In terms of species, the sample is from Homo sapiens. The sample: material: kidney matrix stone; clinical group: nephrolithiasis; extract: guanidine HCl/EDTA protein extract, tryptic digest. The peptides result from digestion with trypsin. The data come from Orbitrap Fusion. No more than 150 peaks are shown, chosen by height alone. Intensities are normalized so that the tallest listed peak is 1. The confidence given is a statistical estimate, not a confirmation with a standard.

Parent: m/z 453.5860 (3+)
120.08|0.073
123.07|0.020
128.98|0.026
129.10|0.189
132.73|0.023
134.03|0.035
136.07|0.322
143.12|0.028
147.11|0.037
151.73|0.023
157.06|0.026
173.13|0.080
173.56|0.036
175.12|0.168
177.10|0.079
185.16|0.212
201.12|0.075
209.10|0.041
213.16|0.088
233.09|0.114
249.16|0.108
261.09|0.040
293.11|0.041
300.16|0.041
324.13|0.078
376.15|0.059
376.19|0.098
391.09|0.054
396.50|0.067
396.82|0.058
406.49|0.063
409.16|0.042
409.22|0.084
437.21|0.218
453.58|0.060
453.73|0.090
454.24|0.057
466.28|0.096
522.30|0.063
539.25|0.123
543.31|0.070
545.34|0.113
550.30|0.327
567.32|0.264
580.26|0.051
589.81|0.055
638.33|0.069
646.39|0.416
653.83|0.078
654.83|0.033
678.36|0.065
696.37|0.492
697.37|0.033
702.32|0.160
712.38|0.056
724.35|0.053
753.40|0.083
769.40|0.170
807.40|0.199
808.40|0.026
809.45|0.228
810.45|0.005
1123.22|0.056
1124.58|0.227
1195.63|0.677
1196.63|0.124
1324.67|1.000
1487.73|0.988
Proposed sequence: HADILLETYKR (secure, 99%)
PTMs: none
Calculated monoisotopic mass: 1357.7354 Da
Protein: Receptor-type tyrosine-protein phosphatase C (PTPRC, P08575)
Taxon: Homo sapiens
Order taken from the database: H1-A2, Y9-K10
Annotation: y1 (175.12), y3 (466.28), y4 (567.32), y5 (696.37), y6 (809.45), b2 (209.10), b3 (324.13), b4 (437.21), b5 (550.30), y5-H2O (678.36), a4 (409.22), a5 (522.30), parent^3 (453.58), int ADI (300.16), imm Y (136.07), y5 iso1 (697.37), y6 iso1 (810.45)